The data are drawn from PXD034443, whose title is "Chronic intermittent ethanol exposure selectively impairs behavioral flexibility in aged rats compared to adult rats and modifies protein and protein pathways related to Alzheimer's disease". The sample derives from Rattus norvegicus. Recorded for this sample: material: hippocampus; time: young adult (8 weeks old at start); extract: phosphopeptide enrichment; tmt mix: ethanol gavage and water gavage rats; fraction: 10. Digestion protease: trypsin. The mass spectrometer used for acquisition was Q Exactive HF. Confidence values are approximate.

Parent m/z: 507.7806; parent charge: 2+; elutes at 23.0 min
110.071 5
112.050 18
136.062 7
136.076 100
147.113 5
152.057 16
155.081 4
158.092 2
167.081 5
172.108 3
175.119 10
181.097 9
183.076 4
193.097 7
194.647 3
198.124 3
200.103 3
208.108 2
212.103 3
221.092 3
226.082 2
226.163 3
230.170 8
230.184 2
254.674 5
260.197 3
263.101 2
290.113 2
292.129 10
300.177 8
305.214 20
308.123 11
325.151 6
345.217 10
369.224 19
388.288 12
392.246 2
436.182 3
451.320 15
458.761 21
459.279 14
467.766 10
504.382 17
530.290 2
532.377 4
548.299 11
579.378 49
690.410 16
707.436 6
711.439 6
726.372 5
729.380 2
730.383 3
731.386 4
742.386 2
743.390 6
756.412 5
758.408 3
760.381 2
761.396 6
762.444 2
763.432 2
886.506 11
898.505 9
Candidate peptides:
1. SGYQAGK(tmtpro), 65%
Neutral mass: 1013.547 Da
Annotation:
136.076	immonium Y
290.113	b3-H2O
305.214	tag ion
308.123	b3
436.182	b4
451.320	y1
579.378	y3
690.410	y4-NH3
707.436	y4